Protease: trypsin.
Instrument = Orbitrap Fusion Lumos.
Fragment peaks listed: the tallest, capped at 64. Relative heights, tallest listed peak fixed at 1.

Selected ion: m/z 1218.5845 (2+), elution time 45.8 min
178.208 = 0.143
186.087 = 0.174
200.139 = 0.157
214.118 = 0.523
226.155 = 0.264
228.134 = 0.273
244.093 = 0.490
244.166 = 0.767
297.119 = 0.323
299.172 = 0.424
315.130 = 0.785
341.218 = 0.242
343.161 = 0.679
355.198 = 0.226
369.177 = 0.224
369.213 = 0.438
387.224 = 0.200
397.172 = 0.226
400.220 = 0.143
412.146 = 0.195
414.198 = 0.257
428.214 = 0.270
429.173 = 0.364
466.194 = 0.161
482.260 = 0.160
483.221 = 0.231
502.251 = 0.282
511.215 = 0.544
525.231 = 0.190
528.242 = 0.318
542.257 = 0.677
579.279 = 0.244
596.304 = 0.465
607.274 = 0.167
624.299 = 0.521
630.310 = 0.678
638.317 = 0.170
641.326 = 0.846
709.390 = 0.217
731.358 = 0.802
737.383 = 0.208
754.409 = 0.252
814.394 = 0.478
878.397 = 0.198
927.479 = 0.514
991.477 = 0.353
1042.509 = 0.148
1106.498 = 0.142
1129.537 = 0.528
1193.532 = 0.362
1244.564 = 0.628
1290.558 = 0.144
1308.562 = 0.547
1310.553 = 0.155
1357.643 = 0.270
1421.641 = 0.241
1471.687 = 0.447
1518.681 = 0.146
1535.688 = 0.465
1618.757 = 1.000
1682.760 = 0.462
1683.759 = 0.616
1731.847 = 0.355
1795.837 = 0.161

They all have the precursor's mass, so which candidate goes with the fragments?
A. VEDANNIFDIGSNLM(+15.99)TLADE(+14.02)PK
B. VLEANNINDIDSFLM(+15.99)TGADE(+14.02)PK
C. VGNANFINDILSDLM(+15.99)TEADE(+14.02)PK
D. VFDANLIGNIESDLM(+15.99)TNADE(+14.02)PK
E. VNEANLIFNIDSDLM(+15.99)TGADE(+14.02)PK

Candidate E. In terms of matched b and y ions, the counts are 3 for A, 11 for B, 3 for C, 3 for D and 20 for E.

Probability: 90%
Fragment assignments:
186.087,internal AN
200.139,internal NL-CO
214.118,b2
226.155,y2-H2O
228.134,internal NL
244.093,internal NE
244.166,y2
297.119,internal NEA-H2O
299.172,internal ANL
315.130,internal NEA
341.218,internal NLI
343.161,b3
369.213,y3-H2O
387.224,y3
397.172,b4-NH3
414.198,b4
428.214,internal EANL
429.173,internal NEAN
502.251,y4
511.215,b5-NH3
528.242,b5
624.299,b6-NH3
630.310,y6
641.326,b6
731.358,y7
737.383,b7-NH3
754.409,b7
814.394,y8-CH4SO
878.397,y8
927.479,y9-CH4SO
991.477,y9
1042.509,y10-CH4SO
1106.498,y10
1129.537,y11-CH4SO
1193.532,y11
1244.564,y12-CH4SO
1290.558,y12-H2O
1308.562,y12
1357.643,y13-CH4SO
1421.641,y13
1471.687,y14-CH4SO
1535.688,y14
1618.757,y15-CH4SO
1682.760,y15
1683.759,y15 isotope
1731.847,y16-CH4SO
1795.837,y16